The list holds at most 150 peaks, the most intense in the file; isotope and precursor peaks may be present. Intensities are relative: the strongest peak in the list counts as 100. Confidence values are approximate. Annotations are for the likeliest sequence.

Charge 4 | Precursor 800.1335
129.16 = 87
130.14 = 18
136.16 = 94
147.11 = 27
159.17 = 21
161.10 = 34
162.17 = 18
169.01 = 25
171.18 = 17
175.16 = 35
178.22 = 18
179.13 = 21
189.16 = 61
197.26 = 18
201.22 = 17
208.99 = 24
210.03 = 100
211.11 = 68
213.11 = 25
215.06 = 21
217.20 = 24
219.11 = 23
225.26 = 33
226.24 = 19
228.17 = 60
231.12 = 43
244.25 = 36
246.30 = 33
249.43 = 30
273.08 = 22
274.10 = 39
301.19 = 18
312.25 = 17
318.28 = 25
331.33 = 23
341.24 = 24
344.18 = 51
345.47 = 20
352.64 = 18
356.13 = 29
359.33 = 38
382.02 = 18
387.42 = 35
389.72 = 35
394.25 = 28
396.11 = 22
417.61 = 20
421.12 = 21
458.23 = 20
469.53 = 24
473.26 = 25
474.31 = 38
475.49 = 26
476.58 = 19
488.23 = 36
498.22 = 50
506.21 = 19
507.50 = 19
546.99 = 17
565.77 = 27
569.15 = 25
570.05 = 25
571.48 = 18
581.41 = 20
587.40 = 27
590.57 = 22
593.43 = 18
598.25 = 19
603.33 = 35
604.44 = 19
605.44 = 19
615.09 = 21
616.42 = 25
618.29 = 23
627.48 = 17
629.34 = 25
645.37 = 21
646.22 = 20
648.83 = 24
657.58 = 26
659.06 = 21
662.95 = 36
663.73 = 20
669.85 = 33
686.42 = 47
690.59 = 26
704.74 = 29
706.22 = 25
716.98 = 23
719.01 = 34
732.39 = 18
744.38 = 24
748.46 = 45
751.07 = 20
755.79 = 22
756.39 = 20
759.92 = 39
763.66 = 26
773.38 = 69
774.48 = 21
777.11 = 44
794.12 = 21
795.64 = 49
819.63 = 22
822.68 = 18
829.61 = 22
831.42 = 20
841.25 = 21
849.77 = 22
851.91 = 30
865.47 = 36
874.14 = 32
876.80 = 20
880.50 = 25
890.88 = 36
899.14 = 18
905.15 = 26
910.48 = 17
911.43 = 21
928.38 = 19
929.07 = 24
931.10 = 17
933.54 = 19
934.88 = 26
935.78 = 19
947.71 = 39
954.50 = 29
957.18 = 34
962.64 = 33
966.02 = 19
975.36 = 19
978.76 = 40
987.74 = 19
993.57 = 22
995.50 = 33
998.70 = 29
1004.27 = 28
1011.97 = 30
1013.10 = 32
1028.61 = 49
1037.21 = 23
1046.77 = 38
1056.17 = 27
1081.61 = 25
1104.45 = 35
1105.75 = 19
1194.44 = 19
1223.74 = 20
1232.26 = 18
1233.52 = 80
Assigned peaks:
  136.16 imm. Y
  159.17 imm. W
  161.10 a2
  171.18 b2-H2O
  175.16 y1
  189.16 b2
  228.17 b3-H2O
  246.30 b3
  312.25 y2
  341.24 b4-H2O
  359.33 b4
  387.42 y6²⁺
  498.22 y3
  587.40 b6-H2O
  605.44 b6
  629.34 y4
  645.37 b12²⁺
  686.42 y5
  756.39 y6-NH3
  773.38 y6
  774.48 y6 isotope
  865.47 y22³⁺
  993.57 y8 or b18-H2O²⁺
  1233.52 y21²⁺
Call: TSGIFVKPVNMDNLEKETNSGYSGMWHR
Probability: 0.99
Elemental formula: C139H213N39O44S2
Calculated monoisotopic mass: 3196.5070 Da
Share of listed intensity explained: 21%
Taxon: Homo sapiens
Measured neutral mass: 3196.505 Da

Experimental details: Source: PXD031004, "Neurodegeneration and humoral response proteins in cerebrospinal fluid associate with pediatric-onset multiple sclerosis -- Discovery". The sample was prepared from Homo sapiens. Experimental condition: material: cerebrospinal fluid; time: first demyelinating attack. enzyme=trypsin. MS instrument: Orbitrap Fusion. Fragment masses are of low resolution, good to about 0.5 m/z.